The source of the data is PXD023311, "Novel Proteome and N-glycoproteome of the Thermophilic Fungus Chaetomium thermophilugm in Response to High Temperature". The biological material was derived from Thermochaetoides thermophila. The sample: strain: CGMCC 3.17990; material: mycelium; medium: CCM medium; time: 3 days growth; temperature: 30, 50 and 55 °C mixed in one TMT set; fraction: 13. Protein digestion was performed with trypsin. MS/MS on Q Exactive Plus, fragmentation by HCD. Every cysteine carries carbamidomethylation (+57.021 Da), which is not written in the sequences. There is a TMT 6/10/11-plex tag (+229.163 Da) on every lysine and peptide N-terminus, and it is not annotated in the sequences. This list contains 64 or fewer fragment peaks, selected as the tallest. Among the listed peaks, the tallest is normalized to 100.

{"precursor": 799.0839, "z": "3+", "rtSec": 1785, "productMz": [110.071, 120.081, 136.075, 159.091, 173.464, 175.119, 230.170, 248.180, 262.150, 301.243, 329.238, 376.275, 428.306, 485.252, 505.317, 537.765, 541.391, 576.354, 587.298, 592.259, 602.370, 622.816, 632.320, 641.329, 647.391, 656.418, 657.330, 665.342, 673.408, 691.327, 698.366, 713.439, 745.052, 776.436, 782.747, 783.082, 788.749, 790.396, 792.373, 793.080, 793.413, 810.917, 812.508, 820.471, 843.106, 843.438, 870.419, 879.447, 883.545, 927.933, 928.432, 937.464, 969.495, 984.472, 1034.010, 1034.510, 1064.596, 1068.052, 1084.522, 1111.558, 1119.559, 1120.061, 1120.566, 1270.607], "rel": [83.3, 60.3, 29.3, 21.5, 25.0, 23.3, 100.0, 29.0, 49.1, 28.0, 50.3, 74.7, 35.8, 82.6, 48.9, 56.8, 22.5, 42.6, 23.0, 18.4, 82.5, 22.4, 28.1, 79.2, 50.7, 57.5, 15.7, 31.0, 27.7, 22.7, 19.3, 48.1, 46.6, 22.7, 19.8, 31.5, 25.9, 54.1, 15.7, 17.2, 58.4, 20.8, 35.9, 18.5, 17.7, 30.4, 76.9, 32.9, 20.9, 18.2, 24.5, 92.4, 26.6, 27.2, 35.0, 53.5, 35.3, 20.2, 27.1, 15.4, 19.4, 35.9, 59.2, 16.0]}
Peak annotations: 230.170 cleaved tag; 937.464 b6; 110.071 imm(H); 602.370 y3; 376.275 y1; 120.081 imm(F); 793.413 precursor-NH3+++; 537.765 b7++; 790.396 b5; 505.317 y2; 1064.596 y7; 673.408 y4; 587.298 b8++; 691.327 b4; 622.816 b9++; 820.471 y5; 592.259 b3; 793.080 precursor-H2O+++; 657.330 b10-H2O++
First choice: SCDVVFHVASPFFAPEK (very strong, 99%)
Modified residues: only the fixed ones; Chemical formula: C106[13C]8H169N23[15N]2O29S; Error: -6.2 ppm; Share of listed intensity explained: 37%; Backbone bonds with an ion: 13 of 16; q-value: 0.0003; From protein: NAD-dependent epimerase/dehydratase domain-containing protein (CTHT_0049530, G0SBA6); Observed mass: 2394.230 Da